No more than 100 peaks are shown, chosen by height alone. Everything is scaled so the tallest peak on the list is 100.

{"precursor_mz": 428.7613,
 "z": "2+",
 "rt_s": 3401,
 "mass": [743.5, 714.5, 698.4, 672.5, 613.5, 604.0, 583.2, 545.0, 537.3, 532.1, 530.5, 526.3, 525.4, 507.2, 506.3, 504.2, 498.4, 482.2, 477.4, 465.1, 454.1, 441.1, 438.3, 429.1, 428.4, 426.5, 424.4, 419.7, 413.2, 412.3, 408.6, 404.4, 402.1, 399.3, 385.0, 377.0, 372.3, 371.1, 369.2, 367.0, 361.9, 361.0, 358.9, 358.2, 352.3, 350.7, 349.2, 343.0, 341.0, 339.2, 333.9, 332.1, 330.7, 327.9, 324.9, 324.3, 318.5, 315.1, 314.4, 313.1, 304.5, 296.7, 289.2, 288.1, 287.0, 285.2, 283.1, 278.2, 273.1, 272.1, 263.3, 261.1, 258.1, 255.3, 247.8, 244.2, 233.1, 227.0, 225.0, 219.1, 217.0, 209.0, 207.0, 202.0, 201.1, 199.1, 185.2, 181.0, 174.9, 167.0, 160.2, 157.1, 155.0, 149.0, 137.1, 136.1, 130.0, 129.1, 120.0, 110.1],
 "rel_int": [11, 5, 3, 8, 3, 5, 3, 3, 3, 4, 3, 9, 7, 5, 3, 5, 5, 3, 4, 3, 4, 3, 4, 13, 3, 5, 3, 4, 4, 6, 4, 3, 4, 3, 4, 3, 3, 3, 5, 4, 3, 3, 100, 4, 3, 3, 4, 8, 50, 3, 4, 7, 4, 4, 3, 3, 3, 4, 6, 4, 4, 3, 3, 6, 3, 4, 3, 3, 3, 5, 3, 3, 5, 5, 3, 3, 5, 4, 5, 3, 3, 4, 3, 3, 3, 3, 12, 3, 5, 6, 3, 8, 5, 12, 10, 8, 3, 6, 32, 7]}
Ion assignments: 341.0 -> y2, 412.3 -> y3, 672.5 -> y5, 743.5 -> y6, 185.2 -> b2, 332.1 -> b3, 137.1 -> y1-H2O, 120.0 -> F immonium
Rank 1: IAFIAWK(+8)
Confidence in the match: almost certain
Alternatives: none
Modifications: a heavy SILAC label on K7; Theoretical neutral mass: 855.5098 Da; Precursor mass error: -2.1 ppm; Explained intensity: 22%; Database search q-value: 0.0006; Protein: Telomere-associated protein RIF1 (RIF1, Q5UIP0); Residues: 292-298; Precursor neutral mass: 855.508 Da

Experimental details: Sample origin: Homo sapiens. Recorded for this sample: strain: HEK293 Flp-In T-REx; material: whole cell lysate; medium: SILAC DMEM high glucose with 10% dialyzed FBS; time: 72 h after siRNA transfection; silac mix: TRABD siRNA versus non-targeting siRNA. Enzyme: trypsin. The fragmentation method was HCD, and the measurements were made on Orbitrap Ascend. Fragment masses are of low resolution, good to about 0.5 m/z.